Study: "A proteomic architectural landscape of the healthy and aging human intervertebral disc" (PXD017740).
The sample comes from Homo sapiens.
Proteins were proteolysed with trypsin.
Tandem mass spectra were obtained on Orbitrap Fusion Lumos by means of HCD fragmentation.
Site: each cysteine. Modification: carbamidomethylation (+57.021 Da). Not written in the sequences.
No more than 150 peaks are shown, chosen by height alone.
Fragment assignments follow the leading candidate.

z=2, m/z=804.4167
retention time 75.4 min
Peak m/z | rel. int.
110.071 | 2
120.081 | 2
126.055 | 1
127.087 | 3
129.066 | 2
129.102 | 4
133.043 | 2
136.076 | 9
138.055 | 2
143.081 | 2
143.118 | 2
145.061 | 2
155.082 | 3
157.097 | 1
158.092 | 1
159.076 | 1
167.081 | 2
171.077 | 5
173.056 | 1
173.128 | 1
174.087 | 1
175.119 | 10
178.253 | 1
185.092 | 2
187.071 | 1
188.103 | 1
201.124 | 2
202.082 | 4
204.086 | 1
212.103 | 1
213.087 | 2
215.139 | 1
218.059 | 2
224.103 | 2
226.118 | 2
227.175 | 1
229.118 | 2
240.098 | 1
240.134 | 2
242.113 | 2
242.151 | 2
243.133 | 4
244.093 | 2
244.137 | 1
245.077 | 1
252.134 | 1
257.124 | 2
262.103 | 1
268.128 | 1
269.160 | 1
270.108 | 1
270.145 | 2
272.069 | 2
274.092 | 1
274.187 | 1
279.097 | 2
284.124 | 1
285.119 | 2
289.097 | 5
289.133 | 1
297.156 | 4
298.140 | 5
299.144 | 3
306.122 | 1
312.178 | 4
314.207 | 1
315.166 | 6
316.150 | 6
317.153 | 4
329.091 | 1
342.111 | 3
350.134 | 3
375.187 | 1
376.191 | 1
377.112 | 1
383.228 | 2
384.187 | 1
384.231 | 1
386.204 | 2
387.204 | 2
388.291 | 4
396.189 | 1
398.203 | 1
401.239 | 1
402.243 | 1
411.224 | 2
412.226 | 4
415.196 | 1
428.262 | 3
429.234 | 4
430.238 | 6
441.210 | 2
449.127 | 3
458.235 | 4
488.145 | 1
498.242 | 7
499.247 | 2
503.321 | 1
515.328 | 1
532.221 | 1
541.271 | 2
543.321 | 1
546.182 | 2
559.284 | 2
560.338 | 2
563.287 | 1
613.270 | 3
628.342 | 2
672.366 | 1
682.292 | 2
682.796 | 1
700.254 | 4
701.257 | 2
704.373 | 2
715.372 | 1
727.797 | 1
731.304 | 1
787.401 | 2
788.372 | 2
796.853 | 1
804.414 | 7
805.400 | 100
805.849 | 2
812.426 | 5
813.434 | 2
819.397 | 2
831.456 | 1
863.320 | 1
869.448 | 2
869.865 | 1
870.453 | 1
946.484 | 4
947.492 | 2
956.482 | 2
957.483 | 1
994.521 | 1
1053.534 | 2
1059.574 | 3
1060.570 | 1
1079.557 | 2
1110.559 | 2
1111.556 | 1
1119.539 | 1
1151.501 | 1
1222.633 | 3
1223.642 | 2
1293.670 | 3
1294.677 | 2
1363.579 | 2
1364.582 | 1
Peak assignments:
y1-H2O	129.102
imm Y	136.076
a2	174.087
b2	202.082
b3-H2O	297.156
b3-NH3	298.140
b3	315.166
b4	386.204
y3	388.291
y4	503.321
y5	560.338
p 2+	804.414
y8	831.456
y9	946.484
y9 13C	947.492
y10	1059.574
y10 13C	1060.570
y11	1222.633
y11 13C	1223.642
y12	1293.670
y12 13C	1294.677
Proposed peptide: NSIAYLDEAAGN(deam)LKK
Confidence in the match: 95%
Alternative assignments: nothing close
Mods: deamidation on N12 | Molecular formula: C70H114N18O25 | Calculated mass: 1606.8203 Da | Bond coverage: 9 of 14 | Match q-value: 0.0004